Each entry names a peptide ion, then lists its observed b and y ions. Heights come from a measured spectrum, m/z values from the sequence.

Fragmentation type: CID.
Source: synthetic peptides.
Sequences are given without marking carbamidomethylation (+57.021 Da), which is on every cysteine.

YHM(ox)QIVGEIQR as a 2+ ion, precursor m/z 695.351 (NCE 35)
301.13 / 61.0 "b2" | 303.18 / 6.0 "y2" | 416.26 / 16.0 "y3" | 448.16 / 16.0 "b3" | 545.30 / 11.0 "y4" | 576.22 / 14.0 "b4" | 602.33 / 68.0 "y5" | 608.29 / 3.0 "b10^2"
613.82 / 48.0 "y10^2" | 689.31 / 13.0 "b5" | 701.39 / 43.0 "y6" | 788.38 / 39.0 "b6" | 814.48 / 26.0 "y7" | 845.40 / 7.0 "b7" | 942.54 / 45.0 "y8" | 974.44 / 11.0 "b8"
1087.52 / 8.0 "b9" | 1089.57 / 100.0 "y9" | 1215.58 / 10.0 "b10"

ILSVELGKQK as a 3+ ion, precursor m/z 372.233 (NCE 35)
227.18 / 27.0 "b2" | 287.19 / 16.0 "y5^2" | 314.21 / 1.0 "b3" | 351.71 / 2.0 "y6^2" | 401.25 / 5.0 "y7^2" | 444.76 / 100.0 "y8^2" | 460.29 / 3.0 "y4" | 501.30 / 89.0 "y9^2"
542.32 / 1.0 "b5" | 573.37 / 2.0 "y5" | 702.41 / 3.0 "y6"

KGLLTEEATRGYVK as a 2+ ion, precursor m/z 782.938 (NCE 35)
246.18 / 1.0 "y2" | 299.21 / 2.0 "b3" | 412.29 / 6.0 "b4" | 466.27 / 6.0 "y4" | 513.34 / 2.0 "b5" | 550.31 / 3.0 "b10^2" | 577.30 / 2.0 "y10^2" | 578.82 / 3.0 "b11^2"
622.37 / 4.0 "y5" | 633.84 / 4.0 "y11^2" | 642.38 / 6.0 "b6" | 660.35 / 30.0 "b12^2" | 690.38 / 8.0 "y12^2" | 709.89 / 63.0 "b13^2" | 718.89 / 100.0 "y13^2" | 723.41 / 6.0 "y6"
771.42 / 4.0 "b7" | 794.45 / 10.0 "y7" | 842.46 / 3.0 "b8" | 923.49 / 17.0 "y8" | 943.51 / 2.0 "b9" | 1052.54 / 15.0 "y9" | 1099.61 / 6.0 "b10" | 1153.58 / 24.0 "y10"
1156.63 / 2.0 "b11" | 1266.67 / 8.0 "y11" | 1319.70 / 7.0 "b12" | 1418.76 / 6.0 "b13" | 1436.77 / 5.0 "y13"

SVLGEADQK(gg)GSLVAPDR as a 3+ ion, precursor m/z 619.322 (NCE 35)
187.11 / 12.0 "b2" | 300.19 / 7.0 "b3" | 335.70 / 1.0 "y6^2" | 357.21 / 2.0 "b4" | 379.21 / 2.0 "y7^2" | 387.20 / 28.0 "y3" | 458.24 / 58.0 "y4" | 486.26 / 9.0 "b5"
521.76 / 7.0 "b9^2" | 528.79 / 4.0 "y9^2" | 550.27 / 3.0 "b10^2" | 557.30 / 100.0 "y5" | 592.82 / 5.0 "y10^2" | 593.79 / 8.0 "b11^2" | 650.34 / 27.0 "y11^2" | 670.39 / 7.0 "y6"
672.32 / 7.0 "b7" | 685.85 / 19.0 "y12^2" | 699.86 / 37.0 "b13^2" | 735.38 / 23.0 "b14^2" | 750.38 / 5.0 "y13^2" | 757.42 / 6.0 "y7" | 778.89 / 19.0 "y14^2" | 800.38 / 5.0 "b8"
814.44 / 11.0 "y8" | 835.43 / 33.0 "y15^2" | 1042.52 / 2.0 "b9" | 1099.54 / 4.0 "b10" | 1186.57 / 2.0 "b11"

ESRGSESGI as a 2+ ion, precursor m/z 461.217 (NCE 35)
132.10 / 13.9 "y1" | 189.12 / 66.7 "y2" | 217.08 / 16.7 "b2" | 259.12 / 2.8 "b5^2" | 276.16 / 50.0 "y3" | 353.18 / 5.6 "y7^2" | 367.16 / 8.3 "b7^2" | 373.18 / 19.4 "b3"
395.67 / 100.0 "b8^2" | 396.70 / 33.3 "y8^2" | 405.20 / 27.8 "y4" | 430.20 / 11.1 "b4" | 517.24 / 13.9 "b5" | 549.25 / 5.6 "y6" | 646.28 / 38.9 "b6" | 705.35 / 5.6 "y7"
733.31 / 47.2 "b7" | 790.33 / 77.8 "b8" | 792.38 / 5.6 "y8"

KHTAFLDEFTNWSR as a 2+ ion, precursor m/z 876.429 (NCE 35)
266.16 / 3.0 "b2" | 438.25 / 2.0 "b4" | 448.23 / 2.0 "y3" | 562.27 / 4.0 "y4" | 585.31 / 2.0 "b5" | 663.32 / 7.0 "y5" | 698.40 / 6.0 "b6" | 810.39 / 11.0 "y6"
812.38 / 100.0 "y13^2" | 813.43 / 18.0 "b7" | 939.43 / 28.0 "y7" | 942.47 / 4.0 "b8" | 1054.46 / 22.0 "y8" | 1089.54 / 4.0 "b9" | 1167.54 / 18.0 "y9" | 1190.58 / 2.0 "b10"
1304.63 / 2.0 "b11" | 1314.61 / 19.0 "y10" | 1385.65 / 22.0 "y11" | 1486.70 / 29.0 "y12" | 1490.71 / 2.0 "b12" | 1623.76 / 2.0 "y13"

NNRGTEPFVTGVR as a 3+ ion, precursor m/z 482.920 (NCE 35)
175.12 / 1.0 "y1" | 266.17 / 5.0 "y5^2" | 274.19 / 2.0 "y2" | 331.21 / 19.0 "y3" | 336.66 / 16.0 "b6^2" | 385.19 / 11.0 "b3" | 388.23 / 100.0 "y7^2" | 432.26 / 42.0 "y4"
452.75 / 3.0 "y8^2" | 458.72 / 24.0 "b8^2" | 508.25 / 56.0 "b9^2" | 531.32 / 26.0 "y5" | 543.26 / 3.0 "b5" | 558.78 / 27.0 "b10^2" | 587.29 / 2.0 "b11^2" | 609.83 / 4.0 "y11^2"
636.82 / 2.0 "b12^2" | 672.31 / 47.0 "b6" | 678.39 / 6.0 "y6" | 775.45 / 15.0 "y7" | 916.43 / 4.0 "b8"

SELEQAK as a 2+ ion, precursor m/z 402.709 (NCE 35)
147.11 / 2.0 "y1" | 217.08 / 46.0 "b2" | 218.15 / 5.0 "y2" | 294.67 / 2.0 "y5^2" | 330.17 / 7.0 "b3" | 346.21 / 4.0 "y3" | 359.19 / 1.0 "y6^2" | 459.21 / 3.0 "b4"
475.25 / 18.0 "y4" | 587.27 / 2.0 "b5" | 588.34 / 100.0 "y5" | 658.30 / 2.0 "b6"

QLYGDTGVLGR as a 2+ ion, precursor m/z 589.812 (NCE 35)
175.12 / 3.0 "y1" | 232.14 / 39.0 "y2" | 242.15 / 20.0 "b2" | 345.22 / 93.0 "y3" | 387.71 / 3.0 "y8^2" | 405.21 / 19.0 "b3" | 444.29 / 16.0 "y4" | 462.23 / 3.0 "b4"
469.24 / 88.0 "y9^2" | 501.31 / 64.0 "y5" | 525.78 / 9.0 "y10^2" | 577.26 / 6.0 "b5" | 602.36 / 73.0 "y6" | 678.31 / 3.0 "b6" | 717.39 / 28.0 "y7" | 735.33 / 1.0 "b7"
774.41 / 86.0 "y8" | 834.40 / 8.0 "b8" | 937.47 / 100.0 "y9" | 947.48 / 5.0 "b9" | 1050.56 / 1.0 "y10"

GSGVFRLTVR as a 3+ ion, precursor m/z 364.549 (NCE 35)
145.06 / 7.0 "b2" | 274.19 / 1.0 "y2" | 301.15 / 5.0 "b4" | 302.66 / 1.0 "b6^2" | 322.71 / 2.0 "y5^2" | 359.21 / 100.0 "b7^2" | 396.25 / 20.0 "y6^2" | 409.73 / 4.0 "b8^2"
445.78 / 4.0 "y7^2" | 474.29 / 58.0 "y8^2"

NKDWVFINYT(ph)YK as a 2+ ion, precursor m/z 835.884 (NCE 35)
243.15 / 5.0 "b2" | 310.18 / 10.0 "y2" | 358.17 / 14.0 "b3" | 395.70 / 2.0 "b6^2" | 441.19 / 2.0 "y6^2" | 452.24 / 2.0 "b7^2" | 491.19 / 7.0 "y3" | 509.26 / 2.0 "b8^2"
514.73 / 2.0 "y7^2" | 544.25 / 16.0 "b4" | 643.32 / 42.0 "b5" | 654.25 / 9.0 "y4" | 657.30 / 2.0 "y9^2" | 681.30 / 6.0 "b10^2" | 714.82 / 5.0 "y10^2" | 762.83 / 8.0 "b11^2"
768.30 / 42.0 "y5" | 778.86 / 100.0 "y11^2" | 790.39 / 29.0 "b6" | 881.38 / 19.0 "y6" | 903.47 / 32.0 "b7" | 1017.52 / 10.0 "b8" | 1028.45 / 65.0 "y7" | 1127.52 / 26.0 "y8"
1180.58 / 15.0 "b9" | 1313.60 / 24.0 "y9" | 1361.59 / 1.0 "b10" | 1428.62 / 28.0 "y10" | 1524.66 / 3.0 "b11"